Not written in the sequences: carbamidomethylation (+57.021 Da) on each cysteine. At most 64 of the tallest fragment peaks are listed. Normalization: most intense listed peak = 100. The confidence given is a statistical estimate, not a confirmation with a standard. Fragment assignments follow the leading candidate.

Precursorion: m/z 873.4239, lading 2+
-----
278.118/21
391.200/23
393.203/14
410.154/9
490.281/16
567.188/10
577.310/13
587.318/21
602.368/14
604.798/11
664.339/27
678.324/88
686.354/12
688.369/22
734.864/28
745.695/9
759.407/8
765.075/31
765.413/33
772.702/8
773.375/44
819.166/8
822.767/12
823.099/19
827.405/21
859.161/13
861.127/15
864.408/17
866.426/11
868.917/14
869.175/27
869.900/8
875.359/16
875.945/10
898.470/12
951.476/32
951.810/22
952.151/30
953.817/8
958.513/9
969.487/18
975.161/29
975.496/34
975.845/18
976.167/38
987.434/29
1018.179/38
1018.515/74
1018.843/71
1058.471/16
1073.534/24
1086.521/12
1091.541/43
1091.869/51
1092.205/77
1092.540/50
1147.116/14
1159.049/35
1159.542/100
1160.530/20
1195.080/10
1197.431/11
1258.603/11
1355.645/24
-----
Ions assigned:
1159.542  y10
678.324  y12++
987.434  y8
734.864  y13++
664.339  y6
1355.645  y12
391.200  b3
688.369  b6
278.118  b2
827.405  y7
587.318  b5
864.408  parent-H2O++
1058.471  y9
490.281  y4
577.310  y5
1258.603  y11
759.407  b7
Shortlist:
1) YNLPVTACYSSPAFR 0.99
PTMs: only the fixed ones
Elemental formula: C79H116N20O23S
Share of listed intensity explained: 30%
Bonds covered: 10 of 14
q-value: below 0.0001
Order not shown by the fragments: Y1-N2, P12-R15

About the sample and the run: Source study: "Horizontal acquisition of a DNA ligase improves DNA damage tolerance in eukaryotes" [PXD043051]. The biological material was derived from Adineta vaga. The sample: material: whole animal soluble protein extract. Cleaved with trypsin. The mass spectrometer used for acquisition was timsTOF Pro.